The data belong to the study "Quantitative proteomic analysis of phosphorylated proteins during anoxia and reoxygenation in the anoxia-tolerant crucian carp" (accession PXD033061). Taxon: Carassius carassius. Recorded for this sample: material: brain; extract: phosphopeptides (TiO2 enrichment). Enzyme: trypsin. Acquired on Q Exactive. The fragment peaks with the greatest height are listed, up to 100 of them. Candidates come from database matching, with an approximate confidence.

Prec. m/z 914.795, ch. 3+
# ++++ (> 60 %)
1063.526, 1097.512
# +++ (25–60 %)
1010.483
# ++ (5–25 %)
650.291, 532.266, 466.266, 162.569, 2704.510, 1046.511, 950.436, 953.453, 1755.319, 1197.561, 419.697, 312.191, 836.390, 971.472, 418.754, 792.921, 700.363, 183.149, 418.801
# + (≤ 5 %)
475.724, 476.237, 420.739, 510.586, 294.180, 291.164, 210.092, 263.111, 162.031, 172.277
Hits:
1) NNGHSVQVNIPITATVSGGNLEETYK | 60%
2) anything else | 40%
Fragment ions: 953.453 [y8], 1010.483 [y9], 1097.512 [y10], 836.390 [b8], 950.436 [b9], 475.724 [b9 2+], 1063.526 [b10], 532.266 [b10 2+], 1046.511 [b10-NH3], 294.180 [PIT-H2O internal], 312.191 [PIT internal]